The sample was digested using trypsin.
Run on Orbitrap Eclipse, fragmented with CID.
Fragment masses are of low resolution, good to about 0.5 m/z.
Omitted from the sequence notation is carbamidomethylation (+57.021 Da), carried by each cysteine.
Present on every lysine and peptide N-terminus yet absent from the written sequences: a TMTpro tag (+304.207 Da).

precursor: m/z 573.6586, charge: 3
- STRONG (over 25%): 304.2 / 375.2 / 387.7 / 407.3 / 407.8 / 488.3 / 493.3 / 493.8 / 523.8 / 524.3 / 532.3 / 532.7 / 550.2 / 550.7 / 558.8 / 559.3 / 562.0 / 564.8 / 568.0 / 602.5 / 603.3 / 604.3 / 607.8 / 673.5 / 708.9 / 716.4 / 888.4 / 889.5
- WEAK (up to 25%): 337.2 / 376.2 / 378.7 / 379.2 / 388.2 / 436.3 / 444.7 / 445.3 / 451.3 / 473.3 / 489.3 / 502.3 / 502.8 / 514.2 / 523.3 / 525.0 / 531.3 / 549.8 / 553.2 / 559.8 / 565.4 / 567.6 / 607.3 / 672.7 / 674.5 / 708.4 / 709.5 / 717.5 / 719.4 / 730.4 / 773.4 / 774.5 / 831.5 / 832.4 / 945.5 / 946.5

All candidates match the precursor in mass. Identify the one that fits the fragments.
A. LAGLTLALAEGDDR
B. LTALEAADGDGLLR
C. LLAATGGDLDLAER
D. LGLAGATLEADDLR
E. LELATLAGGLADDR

Answer: C
For the b and y ions, the match counts are 2 for A, 3 for B, 16 for C, 4 for D and 5 for E.

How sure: secure
Assigned peaks:
304.2,y(2)
375.2,y(3)
444.7,y(8)++ or b(7)++
473.3,y(9)++
488.3,y(4)
493.3,b(8)-H2O++
502.3,b(8)++
523.8,y(10)++
531.3,b(2)
558.8,b(9)++
568.0,p-H2O+++
602.5,b(3)
603.3,y(5)
604.3,y(5) iso1
708.9,b(12)++
716.4,y(6)
717.5,y(6) iso1
773.4,b(13)++
831.5,y(7) or b(6)
888.4,y(8)
945.5,y(9)